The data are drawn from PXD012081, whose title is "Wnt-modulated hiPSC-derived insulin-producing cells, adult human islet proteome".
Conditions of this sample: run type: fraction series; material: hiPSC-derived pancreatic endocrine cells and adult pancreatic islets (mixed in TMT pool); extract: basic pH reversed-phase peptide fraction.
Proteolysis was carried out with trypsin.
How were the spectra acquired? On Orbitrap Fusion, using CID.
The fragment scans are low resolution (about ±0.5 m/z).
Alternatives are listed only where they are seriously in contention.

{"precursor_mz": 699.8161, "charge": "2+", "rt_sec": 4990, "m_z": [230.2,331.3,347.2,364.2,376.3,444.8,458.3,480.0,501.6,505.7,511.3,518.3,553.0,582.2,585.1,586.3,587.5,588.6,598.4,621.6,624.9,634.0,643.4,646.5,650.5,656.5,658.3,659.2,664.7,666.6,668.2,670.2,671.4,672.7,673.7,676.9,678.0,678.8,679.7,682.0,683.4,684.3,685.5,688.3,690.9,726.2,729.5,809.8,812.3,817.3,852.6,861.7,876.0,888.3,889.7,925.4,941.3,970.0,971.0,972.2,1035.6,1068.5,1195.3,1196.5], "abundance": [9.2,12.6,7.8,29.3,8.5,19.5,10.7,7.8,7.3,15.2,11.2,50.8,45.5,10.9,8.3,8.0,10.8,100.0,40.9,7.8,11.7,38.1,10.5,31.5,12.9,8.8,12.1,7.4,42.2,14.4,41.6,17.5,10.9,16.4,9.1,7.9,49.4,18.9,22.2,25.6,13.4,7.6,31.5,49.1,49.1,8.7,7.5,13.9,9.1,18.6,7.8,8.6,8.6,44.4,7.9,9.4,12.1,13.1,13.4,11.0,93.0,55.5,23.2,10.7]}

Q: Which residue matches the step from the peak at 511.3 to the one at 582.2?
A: Subtraction gives 70.9, which matches the residue mass of alanine (A) (71.0).

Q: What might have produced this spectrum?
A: [TMT6plex]-LDPDM[Oxidation]AFC[Carbamidomethyl]AN
How sure: near certain, 98%

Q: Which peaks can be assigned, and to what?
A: y3 = 364.2; b2 = 458.3; y4 = 511.3; y5 = 582.2; b4 = 670.2; p-H2O++ = 690.9; b5 = 817.3; b6 = 888.3; y8 = 941.3; b7 = 1035.6; b8 = 1195.3; b8 isotope = 1196.5